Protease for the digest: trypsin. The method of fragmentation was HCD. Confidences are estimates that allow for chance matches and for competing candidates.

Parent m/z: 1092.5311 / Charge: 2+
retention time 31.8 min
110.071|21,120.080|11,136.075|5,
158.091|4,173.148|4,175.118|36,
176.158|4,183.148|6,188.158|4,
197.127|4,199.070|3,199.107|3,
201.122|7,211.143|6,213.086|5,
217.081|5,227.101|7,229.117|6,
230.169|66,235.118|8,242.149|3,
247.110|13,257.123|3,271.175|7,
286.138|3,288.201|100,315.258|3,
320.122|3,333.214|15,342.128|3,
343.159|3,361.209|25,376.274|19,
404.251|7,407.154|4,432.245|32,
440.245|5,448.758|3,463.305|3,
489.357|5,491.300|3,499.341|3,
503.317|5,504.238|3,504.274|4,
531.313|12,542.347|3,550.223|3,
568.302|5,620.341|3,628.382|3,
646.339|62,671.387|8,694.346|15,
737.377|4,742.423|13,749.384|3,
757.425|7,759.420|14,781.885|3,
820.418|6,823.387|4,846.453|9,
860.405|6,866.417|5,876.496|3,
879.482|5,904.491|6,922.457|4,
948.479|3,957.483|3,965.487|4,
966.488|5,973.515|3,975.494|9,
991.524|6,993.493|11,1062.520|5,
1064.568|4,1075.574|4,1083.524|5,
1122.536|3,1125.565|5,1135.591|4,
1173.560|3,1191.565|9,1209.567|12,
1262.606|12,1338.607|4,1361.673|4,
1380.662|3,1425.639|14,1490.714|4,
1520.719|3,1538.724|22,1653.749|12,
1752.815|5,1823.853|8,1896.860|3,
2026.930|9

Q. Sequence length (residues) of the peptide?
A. Peptide length = 18 residues.

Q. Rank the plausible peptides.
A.
* (tmt)-MAVDISESEAVESGFDIR (firm)

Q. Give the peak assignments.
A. 175.12 [y1], 288.20 [y2], 694.35 [y6], 823.39 [y7], 922.46 [y8], 993.49 [y9], 1122.54 [y10], 1209.57 [y11], 1338.61 [y12], 1425.64 [y13], 1538.72 [y14], 1653.75 [y15], 1752.82 [y16], 1823.85 [y17], 361.21 [b1], 432.25 [b2], 531.31 [b3], 646.34 [b4], 759.42 [b5], 846.45 [b6], 975.49 [b7], 1062.52 [b8], 1191.57 [b9], 1262.61 [b10], 1361.67 [b11], 1490.71 [b12], 1896.86 [b16], 158.09 [y1-NH3], 271.18 [y2-NH3], 1520.72 [y14-H2O], 957.48 [b7-H2O], 1173.56 [b9-H2O], 333.21 [a1], 404.25 [a2], 503.32 [a3], 1083.52 [precursor-H2O++], 199.07 [internal-SE-H2O], 201.12 [internal-IS], 217.08 [internal-SE], 229.12 [internal-DI], 286.14 [internal-AVD], 320.12 [internal-GFD], 407.15 [internal-SGFD], 120.08 [F immonium], 230.17 [intact tag]

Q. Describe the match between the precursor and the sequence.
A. The error is -6.5 ppm, given a calculated m/z of 1092.5382.

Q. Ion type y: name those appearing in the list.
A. y1, y2, y6, y7, y8, y9, y10, y11, y12, y13, y14, y15, y16 and y17.

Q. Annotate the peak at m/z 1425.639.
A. Peak at m/z 1425.639, assigned y13: the last 13 residues (SESEAVESGFDIR), charge 1+.